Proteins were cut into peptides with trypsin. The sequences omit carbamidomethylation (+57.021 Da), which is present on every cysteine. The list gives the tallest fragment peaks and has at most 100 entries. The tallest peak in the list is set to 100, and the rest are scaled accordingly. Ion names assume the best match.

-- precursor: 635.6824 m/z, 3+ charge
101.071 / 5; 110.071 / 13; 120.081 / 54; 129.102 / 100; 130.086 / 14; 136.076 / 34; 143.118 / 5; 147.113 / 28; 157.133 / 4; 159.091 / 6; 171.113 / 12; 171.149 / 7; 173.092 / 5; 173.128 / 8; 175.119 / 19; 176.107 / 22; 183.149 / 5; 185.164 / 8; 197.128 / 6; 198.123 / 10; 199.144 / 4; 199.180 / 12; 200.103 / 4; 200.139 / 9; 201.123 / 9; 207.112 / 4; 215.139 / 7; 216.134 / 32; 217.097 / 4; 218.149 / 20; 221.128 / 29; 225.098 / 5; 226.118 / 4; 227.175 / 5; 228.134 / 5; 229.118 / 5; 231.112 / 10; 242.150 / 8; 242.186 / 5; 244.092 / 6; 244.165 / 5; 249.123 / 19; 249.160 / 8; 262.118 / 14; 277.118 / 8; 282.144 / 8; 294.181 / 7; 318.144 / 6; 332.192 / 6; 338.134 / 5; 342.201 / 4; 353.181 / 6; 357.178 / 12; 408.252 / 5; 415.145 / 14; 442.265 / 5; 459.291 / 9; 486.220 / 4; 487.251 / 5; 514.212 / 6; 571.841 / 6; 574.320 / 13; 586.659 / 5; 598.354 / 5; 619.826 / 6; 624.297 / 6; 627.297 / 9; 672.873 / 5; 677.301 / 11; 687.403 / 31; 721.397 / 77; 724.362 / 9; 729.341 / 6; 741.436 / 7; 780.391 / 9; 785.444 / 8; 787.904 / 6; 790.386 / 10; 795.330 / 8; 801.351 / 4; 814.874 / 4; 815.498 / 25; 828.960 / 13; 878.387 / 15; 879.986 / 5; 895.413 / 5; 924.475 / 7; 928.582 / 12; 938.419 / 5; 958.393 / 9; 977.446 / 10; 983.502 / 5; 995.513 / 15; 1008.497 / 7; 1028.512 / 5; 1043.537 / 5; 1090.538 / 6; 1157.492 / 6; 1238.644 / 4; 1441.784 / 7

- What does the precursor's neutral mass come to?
  The m/z less the proton mass (1.00728), all multiplied by 3, is 1904.025 Da.

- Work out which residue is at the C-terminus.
  That is lysine (K).

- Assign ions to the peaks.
  101.07 [imm(Q)], 120.08 [imm(F)], 129.10 [y1-H2O], 130.09 [y1-NH3], 147.11 [y1], 200.14 [y2-H2O], 201.12 [y2-NH3], 218.15 [y2], 221.13 [a2], 231.11 [b2-H2O], 249.12 [b2], 318.14 [b3-H2O], 357.18 [IDQ internal], 408.25 [y7++], 415.15 [PSDD internal], 442.27 [y4-NH3], 459.29 [y4], 514.21 [PSDDV internal], 571.84 [y10++], 574.32 [y5], 586.66 [y16+++], 627.30 [PSDDVL internal], 672.87 [y12++], 687.40 [y6], 721.40 [y13++], 785.44 [y14++], 787.90 [b14++], 815.50 [y7], 828.96 [y15++], 878.39 [b8], 928.58 [y8], 977.45 [b9], 1090.54 [b10], 1441.78 [y13]

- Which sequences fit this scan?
  FTSKPSDDVLKIDQIAK (99%)